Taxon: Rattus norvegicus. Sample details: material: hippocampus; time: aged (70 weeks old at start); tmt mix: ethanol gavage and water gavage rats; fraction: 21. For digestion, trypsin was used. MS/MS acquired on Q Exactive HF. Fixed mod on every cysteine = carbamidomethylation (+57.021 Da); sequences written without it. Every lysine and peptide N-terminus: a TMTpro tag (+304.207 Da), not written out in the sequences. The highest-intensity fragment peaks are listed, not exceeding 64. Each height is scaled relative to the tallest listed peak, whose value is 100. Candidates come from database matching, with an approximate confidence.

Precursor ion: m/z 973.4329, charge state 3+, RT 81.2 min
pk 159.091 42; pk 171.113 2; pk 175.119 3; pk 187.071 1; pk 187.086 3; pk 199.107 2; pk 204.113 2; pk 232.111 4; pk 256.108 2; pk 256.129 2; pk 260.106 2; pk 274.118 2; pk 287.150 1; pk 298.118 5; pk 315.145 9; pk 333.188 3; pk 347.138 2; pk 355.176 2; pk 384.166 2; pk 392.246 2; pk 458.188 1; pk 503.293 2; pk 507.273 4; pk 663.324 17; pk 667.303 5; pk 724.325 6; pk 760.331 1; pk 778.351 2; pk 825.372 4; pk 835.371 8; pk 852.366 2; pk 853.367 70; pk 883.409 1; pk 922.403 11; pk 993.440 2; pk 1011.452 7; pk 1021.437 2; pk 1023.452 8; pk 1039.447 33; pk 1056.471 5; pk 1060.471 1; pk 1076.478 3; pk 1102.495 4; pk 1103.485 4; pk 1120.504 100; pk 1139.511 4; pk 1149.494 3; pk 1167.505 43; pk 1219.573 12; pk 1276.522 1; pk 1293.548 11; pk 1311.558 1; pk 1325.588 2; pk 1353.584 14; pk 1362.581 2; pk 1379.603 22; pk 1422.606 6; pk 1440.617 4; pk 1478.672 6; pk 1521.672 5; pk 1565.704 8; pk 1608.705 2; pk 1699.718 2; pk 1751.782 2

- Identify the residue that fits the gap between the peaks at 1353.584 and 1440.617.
  Gap of 87.033 observed, consistent with residue mass 87.032 for serine (S).

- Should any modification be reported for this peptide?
  Nope.

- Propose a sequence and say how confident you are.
  SDCGEWQWSVCVPTSGDCGLGTR [0.99]

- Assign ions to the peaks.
  m/z 175.12: y1
m/z 333.19: y3
m/z 503.29: y5
m/z 663.32: y6
m/z 778.35: y7
m/z 835.37: y8
m/z 922.40: y9
m/z 1023.45: y10
m/z 1120.50: y11
m/z 1219.57: y12
m/z 1379.60: y13
m/z 1478.67: y14
m/z 1565.70: y15
m/z 1751.78: y16
m/z 392.25: b1
m/z 507.27: b2
m/z 667.30: b3
m/z 724.33: b4
m/z 853.37: b5
m/z 1039.45: b6
m/z 1167.51: b7
m/z 1353.58: b8
m/z 1440.62: b9
m/z 1699.72: b11
m/z 1102.50: y11-H2O
m/z 1103.49: y11-NH3
m/z 1362.58: y13-NH3
m/z 1021.44: b6-H2O
m/z 1149.49: b7-H2O
m/z 1422.61: b9-H2O
m/z 1521.67: b10-H2O
m/z 825.37: a5
m/z 1011.45: a6
m/z 1139.51: a7
m/z 1325.59: a8
m/z 171.11: int GL
m/z 187.07: int GE
m/z 199.11: int PT
m/z 232.11: int VC-CO
m/z 256.11: int WS-H2O
m/z 260.11: int VC
m/z 274.12: int WS
m/z 287.15: int WQ-CO
m/z 315.15: int WQ
m/z 347.14: int SVC
m/z 458.19: int PTSGD
m/z 159.09: immonium W

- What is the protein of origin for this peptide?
  Pleiotrophin (Ptn, P63090), residues 45 to 67.

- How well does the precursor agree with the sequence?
  Calculation gives m/z 973.4324, hence an error of +0.5 ppm.

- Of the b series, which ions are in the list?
  b1, b2, b3, b4, b5, b6, b7, b8, b9 and b11.